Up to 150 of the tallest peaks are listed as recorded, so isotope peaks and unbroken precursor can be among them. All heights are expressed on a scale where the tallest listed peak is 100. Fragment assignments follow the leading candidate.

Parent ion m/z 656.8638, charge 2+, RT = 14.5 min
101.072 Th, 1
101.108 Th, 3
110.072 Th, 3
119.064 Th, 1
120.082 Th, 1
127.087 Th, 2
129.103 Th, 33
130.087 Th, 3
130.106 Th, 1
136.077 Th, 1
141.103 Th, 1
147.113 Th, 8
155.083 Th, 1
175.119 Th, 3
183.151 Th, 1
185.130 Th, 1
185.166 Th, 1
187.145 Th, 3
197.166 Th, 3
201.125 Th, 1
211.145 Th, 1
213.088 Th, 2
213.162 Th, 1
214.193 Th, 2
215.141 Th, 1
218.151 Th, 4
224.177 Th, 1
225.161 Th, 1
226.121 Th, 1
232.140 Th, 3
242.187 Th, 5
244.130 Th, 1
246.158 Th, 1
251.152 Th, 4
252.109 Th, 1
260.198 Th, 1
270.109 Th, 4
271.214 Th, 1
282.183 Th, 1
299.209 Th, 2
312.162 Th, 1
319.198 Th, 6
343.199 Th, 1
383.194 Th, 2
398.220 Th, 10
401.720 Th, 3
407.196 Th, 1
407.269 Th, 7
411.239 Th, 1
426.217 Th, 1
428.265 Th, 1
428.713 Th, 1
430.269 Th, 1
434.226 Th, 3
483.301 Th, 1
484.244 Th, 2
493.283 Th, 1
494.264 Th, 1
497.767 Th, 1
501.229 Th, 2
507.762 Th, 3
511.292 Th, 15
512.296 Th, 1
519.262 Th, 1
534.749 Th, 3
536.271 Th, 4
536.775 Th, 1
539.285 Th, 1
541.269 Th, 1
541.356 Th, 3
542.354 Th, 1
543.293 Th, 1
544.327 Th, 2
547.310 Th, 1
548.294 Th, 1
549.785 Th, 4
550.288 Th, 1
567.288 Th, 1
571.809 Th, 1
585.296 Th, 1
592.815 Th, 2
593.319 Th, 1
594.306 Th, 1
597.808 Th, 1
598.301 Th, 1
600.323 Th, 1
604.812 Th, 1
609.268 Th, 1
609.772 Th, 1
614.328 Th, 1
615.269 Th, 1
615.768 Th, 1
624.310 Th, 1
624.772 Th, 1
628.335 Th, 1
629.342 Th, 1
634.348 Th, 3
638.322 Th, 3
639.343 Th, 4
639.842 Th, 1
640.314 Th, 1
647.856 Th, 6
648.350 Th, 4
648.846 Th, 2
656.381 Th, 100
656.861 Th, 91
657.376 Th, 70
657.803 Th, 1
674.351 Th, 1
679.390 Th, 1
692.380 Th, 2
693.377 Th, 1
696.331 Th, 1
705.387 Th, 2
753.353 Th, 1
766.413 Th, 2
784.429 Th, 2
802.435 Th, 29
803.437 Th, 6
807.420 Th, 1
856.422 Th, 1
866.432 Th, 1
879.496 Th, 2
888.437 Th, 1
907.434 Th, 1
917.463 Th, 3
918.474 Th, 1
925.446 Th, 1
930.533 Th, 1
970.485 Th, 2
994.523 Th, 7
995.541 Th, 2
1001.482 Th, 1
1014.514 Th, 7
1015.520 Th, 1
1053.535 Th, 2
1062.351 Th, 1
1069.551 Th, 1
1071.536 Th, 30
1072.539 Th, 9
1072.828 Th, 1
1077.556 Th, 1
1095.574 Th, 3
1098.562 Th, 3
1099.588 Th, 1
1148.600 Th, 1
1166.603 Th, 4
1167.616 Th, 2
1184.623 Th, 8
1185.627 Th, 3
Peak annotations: {"147.11": "y1", "218.15": "y2", "319.20": "y3", "434.23": "y4", "547.31": "y5", "634.35": "y6", "705.39": "y7", "802.44": "y8", "401.72": "y8^2", "917.46": "y9", "1014.51": "y10", "507.76": "y10^2", "1071.54": "y11", "536.27": "y11^2", "1184.62": "y12", "592.82": "y12^2", "242.19": "b2", "299.21": "b3", "511.29": "b5", "766.41": "b8", "879.50": "b9", "994.52": "b10", "497.77": "b10^2", "1095.57": "b11", "548.29": "b11^2", "1166.60": "b12", "129.10": "y1-18", "130.09": "y1-17", "201.13": "y2-17", "784.43": "y8-18", "1053.54": "y11-18", "224.18": "b2-18", "225.16": "b2-17", "282.18": "b3-17", "493.28": "b5-18", "494.26": "b5-17", "1077.56": "b11-18", "539.29": "b11-18^2", "1148.60": "b12-18", "101.11": "a1", "214.19": "a2", "271.21": "a3", "647.86": "prec-18^2", "656.86": "prec^2", "127.09": "int. GP-28", "155.08": "int. GP", "213.09": "int. PD", "270.11": "int. GPD", "383.19": "int. IGPD", "484.24": "int. PASID", "130.11": "y1-18 M+1", "512.30": "b5 M+1", "536.78": "y11^2 M+1", "593.32": "y12^2 M+1", "803.44": "y8 M+1", "918.47": "y9 M+1", "1015.52": "y10 M+1", "1072.54": "y11 M+1", "1167.62": "b12 M+1", "1185.63": "y12 M+1"}
Interpretation: KIGPDPASIDTAK
Estimated probability: 99%
Could also be: none found
Formula: C57H97N15O20
Error: +7.3 ppm
Matched intensity: 54%
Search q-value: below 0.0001
Source protein: D-lactate dehydrogenase (cytochrome) (DVU_0253, Q72FG1)
Taxon: Nitratidesulfovibrio vulgaris
Measured neutral mass: 1311.713 Da
Stretches of unproven order: none

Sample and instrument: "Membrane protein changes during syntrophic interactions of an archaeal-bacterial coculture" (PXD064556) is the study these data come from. The study covers Nitratidesulfovibrio vulgaris str. Hildenborough and Methanococcus maripaludis S2. Conditions of this sample: material: whole cells; medium: CCMA medium, anaerobic, 37 °C; time: stationary phase. Enzymatic digestion was performed using trypsin. Note that the data were acquired on Orbitrap Exploris 480 with HCD fragmentation.